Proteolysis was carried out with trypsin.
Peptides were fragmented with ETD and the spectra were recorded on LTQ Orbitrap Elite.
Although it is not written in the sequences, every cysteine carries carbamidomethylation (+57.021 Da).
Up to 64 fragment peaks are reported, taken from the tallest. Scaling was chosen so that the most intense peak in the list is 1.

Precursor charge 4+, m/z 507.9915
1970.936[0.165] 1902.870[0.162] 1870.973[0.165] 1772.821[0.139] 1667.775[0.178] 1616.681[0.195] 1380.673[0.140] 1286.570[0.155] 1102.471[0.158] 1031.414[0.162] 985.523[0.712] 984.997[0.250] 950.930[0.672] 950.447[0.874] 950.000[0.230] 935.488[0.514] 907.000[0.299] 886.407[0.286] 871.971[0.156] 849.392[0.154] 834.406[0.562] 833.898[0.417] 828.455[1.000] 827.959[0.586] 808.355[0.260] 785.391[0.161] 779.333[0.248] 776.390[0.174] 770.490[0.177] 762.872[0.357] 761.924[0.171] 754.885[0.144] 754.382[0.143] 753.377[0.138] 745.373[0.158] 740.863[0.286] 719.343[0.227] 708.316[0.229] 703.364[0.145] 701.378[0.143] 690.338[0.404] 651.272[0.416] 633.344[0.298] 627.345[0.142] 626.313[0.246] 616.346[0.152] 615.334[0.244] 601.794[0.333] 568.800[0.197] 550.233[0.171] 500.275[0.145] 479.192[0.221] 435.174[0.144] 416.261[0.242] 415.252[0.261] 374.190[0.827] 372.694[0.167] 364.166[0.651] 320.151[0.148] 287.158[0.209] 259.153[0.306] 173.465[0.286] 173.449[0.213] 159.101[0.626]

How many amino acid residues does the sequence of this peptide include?
18 residues long.

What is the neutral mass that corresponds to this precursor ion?
Neutral mass: 2027.937 Da; formula: (m/z − 1.00728) × 4.

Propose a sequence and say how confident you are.
SMQDATQDHAALEAERQK
Estimated probability: 99%

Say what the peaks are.
259.153 [z2+], 364.166 [c3+], 372.694 [z6++], 415.252 [z3+], 416.261 [z3+H+], 479.192 [c4+], 500.275 [z9++], 550.233 [c5+], 568.800 [z10++], 615.334 [z5+], 616.346 [z5+H+], 626.313 [z11++], 651.272 [c6+], 690.338 [z12++], 708.316 [c13++], 740.863 [z13++], 776.390 [z14++], 779.333 [c7+], 808.355 [c15++], 833.898 [z15++], 834.406 [z15++ M+1], 886.407 [c16++], 950.447 [c17++], 1031.414 [c9+], 1102.471 [c10+], 1286.570 [c12+]

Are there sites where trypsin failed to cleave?
1 found, after R16.

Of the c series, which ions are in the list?
c3, c4, c5, c6, c7, c9, c10, c12, c13, c15, c16 and c17.